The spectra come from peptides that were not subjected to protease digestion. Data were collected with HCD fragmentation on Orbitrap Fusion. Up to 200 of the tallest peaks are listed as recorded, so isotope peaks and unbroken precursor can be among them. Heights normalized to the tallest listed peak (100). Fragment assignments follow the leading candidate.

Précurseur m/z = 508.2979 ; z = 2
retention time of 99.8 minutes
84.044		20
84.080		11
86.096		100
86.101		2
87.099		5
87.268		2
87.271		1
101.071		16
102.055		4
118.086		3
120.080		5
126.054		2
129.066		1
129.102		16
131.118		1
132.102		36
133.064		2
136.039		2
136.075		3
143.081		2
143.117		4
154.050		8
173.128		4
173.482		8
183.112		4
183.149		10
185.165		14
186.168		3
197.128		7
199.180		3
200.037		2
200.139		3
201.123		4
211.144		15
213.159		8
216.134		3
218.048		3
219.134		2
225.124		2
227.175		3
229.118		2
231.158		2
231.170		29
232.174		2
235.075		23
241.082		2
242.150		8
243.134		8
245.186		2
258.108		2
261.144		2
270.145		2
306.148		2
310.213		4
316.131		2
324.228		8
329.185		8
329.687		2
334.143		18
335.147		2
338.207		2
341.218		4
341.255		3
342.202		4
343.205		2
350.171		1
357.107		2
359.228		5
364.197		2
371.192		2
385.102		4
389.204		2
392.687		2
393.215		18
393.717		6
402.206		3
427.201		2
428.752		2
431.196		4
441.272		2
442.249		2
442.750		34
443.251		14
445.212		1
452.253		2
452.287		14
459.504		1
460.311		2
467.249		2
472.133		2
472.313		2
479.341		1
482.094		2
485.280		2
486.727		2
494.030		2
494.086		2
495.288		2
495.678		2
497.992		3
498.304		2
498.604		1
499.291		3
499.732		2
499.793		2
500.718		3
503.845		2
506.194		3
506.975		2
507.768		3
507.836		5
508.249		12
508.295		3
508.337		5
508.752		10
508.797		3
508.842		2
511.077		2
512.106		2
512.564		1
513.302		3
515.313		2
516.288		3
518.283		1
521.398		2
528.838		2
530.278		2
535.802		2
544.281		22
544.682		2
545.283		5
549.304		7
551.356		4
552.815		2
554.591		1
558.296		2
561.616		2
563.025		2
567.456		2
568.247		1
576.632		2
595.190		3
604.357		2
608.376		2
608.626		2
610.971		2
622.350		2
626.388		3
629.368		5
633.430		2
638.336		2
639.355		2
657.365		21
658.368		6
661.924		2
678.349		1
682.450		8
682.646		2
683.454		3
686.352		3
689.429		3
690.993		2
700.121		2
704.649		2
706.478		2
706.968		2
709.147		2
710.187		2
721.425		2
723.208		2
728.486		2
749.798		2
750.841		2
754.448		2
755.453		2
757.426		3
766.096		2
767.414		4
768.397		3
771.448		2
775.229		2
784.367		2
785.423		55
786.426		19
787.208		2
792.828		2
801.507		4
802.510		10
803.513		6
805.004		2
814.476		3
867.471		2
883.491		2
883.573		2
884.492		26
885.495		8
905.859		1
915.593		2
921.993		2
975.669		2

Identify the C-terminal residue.
L/I, leucine or isoleucine.

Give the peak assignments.
| m/z | ion |
|---|---|
| 84.044 | imm(Q-NH3) |
| 86.096 | imm(L/I) |
| 87.099 | imm(L/I)+i |
| 101.071 | imm(Q) |
| 132.102 | y(1) |
| 183.149 | int(PL-CO) |
| 197.128 | int(VP) |
| 199.180 | int(LL-CO) |
| 211.144 | int(PL) |
| 213.159 | y(2)-H2O |
| 227.175 | int(LL) |
| 231.170 | y(2) |
| 232.174 | y(2)+i |
| 235.075 | b(2) |
| 242.150 | int(LQ) |
| 270.145 | b(3)-CH4SO |
| 306.148 | a(3) |
| 310.213 | int(VPL) |
| 316.131 | b(3)-H2O |
| 324.228 | int(PLL) |
| 334.143 | b(3) |
| 335.147 | b(3)+i |
| 341.218 | y(3)-H2O |
| 342.202 | y(3)-NH3 |
| 359.228 | y(3) |
| 431.196 | b(4) |
| 452.287 | int(PLLQ) |
| 472.313 | y(4) |
| 499.291 | prec-H2O²⁺ |
| 499.793 | prec-H2O²⁺+i |
| 508.295 | prec²⁺ |
| 508.797 | prec²⁺+i |
| 516.288 | a(5) |
| 544.281 | b(5) |
| 545.283 | b(5)+i |
| 551.356 | int(PLLQV) |
| 629.368 | a(6) |
| 639.355 | b(6)-H2O |
| 657.365 | b(6) |
| 658.368 | b(6)+i |
| 682.450 | y(6) |
| 683.454 | y(6)+i |
| 721.425 | b(7)-CH4SO |
| 757.426 | a(7) |
| 767.414 | b(7)-H2O |
| 768.397 | b(7)-NH3 |
| 785.423 | b(7) |
| 786.426 | b(7)+i |
| 867.471 | b(8)-NH3 |
| 884.492 | b(8) |
| 885.495 | b(8)+i |

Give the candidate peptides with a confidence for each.
SM[+15.9949]VPLLQVI
Estimated probability: 0.99

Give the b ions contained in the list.
b2, b3, b4, b5, b6, b7 and b8.

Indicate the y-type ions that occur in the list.
y1, y2, y3, y4 and y6.

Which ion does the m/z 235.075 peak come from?
That peak, m/z 235.075, is b(2): the first 2 residues (SM), charge 1+.

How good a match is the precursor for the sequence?
Theoretical m/z = 508.2965, thus error = +2.8 ppm.